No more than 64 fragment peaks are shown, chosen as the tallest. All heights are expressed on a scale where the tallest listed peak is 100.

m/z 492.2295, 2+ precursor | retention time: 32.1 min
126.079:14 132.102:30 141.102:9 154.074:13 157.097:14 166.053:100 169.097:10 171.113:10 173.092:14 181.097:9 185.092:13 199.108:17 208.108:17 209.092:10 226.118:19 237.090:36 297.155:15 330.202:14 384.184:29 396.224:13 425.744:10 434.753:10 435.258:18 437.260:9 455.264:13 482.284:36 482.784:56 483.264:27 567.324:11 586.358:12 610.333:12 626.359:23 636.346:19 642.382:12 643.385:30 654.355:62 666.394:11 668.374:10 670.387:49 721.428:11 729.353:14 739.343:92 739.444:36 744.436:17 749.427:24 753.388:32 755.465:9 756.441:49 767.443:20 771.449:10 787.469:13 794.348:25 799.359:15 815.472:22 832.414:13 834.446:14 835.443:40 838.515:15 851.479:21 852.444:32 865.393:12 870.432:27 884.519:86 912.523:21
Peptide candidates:
  SPQAVYTAM[+15.9949] (confident, 99%)
PTMs: oxidation on M9; Monoisotopic mass: 982.4430 Da; Precursor error: +1.5 ppm; Bond coverage: 5 of 8; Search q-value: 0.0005; Protein: R3H domain-containing protein 4 (R3HDM4, Q96D70); Protein positions: 204-212; Measured neutral mass: 982.444 Da; Order taken from the database: S1-P2, Q3-A4, Y6-T7
Peak assignments:
m/z 166.053: y1
m/z 237.090: y2
m/z 384.184: b4
m/z 483.264: b5
m/z 799.359: y7
m/z 157.097: a2
m/z 729.353: b7-H2O
m/z 173.092: y2-CH4SO
m/z 455.264: a5
m/z 185.092: b2
m/z 832.414: y8-CH4SO
Further peaks fit a co-eluting peptide: VPNNKITVV [z=2] - b6 666.394, b7 767.443, y7 787.469, y8 884.519

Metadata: Organism of origin: Homo sapiens. Sample conditions: strain: C1R.B*07:02; material: B-lymphoblastoid cells; genotype: transfected with HLA-B*07:02; treatment: uninfected; extract: HLA class I peptides immunopurified with W6/32 antibody; fraction: pool 3. Which protease was used? None; the peptides were measured undigested. The instrument used was Q Exactive.